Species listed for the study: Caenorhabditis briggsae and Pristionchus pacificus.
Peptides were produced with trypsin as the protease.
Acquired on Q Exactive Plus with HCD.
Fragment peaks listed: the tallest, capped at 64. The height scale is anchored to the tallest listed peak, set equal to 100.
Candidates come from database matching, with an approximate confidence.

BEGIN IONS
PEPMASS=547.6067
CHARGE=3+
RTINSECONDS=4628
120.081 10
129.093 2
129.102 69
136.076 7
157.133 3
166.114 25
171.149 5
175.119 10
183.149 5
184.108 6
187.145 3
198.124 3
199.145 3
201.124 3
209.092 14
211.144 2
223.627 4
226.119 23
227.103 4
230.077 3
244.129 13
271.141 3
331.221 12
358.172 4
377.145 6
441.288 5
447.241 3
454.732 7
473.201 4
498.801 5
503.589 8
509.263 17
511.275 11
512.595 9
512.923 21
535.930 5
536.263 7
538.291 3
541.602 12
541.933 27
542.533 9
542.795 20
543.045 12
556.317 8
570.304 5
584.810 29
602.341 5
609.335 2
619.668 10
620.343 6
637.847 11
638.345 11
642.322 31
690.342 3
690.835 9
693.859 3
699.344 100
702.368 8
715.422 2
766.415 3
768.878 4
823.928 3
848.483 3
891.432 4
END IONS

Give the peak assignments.
y1 +R	175.119
y2 +R	331.221
y2++	166.114
y3++ +D	223.627
y7++	454.732
y8++ +I	511.275
y9++ +F	584.810
y10++ +D	642.322
y11++ +N	699.344
y12+++ +K	509.263
b2 +DK	244.129
b3 +N	358.172
b4 +D	473.201
y7-NH3	891.432
y11-H2O++	690.342
y11-NH3++	690.835
b2-H2O	226.119
b2-NH3	227.103
parent-H2O+++	541.602
parent-NH3+++	541.933
internal-IS	201.124
internal-ND	230.077
internal-NDF	377.145
imm F	120.081

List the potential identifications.
DKNDFISFVEDRR (almost certain, 99%)